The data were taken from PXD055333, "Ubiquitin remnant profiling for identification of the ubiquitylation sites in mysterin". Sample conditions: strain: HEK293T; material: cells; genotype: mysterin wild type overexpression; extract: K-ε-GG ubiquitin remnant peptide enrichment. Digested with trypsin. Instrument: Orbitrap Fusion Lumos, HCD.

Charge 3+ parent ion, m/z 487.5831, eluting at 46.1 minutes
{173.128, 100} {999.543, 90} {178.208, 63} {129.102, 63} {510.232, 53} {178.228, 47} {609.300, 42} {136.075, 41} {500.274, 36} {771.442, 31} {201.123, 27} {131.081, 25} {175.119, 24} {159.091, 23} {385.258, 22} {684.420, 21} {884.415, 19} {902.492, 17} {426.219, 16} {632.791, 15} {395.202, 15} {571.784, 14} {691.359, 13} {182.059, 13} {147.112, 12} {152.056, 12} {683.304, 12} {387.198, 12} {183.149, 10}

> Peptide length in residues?
Number of residues: 12.

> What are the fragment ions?
175.119: y1, 385.258: y3, 684.420: y5, 771.442: y6, 902.492: y7, 999.543: y8, 500.274: y8^2, 387.198: y9^3, 201.123: b2, 571.784: y9-NH3^2, 173.128: a2

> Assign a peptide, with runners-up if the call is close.
TVTC(cam)PMSGK(gg)PLR (99%)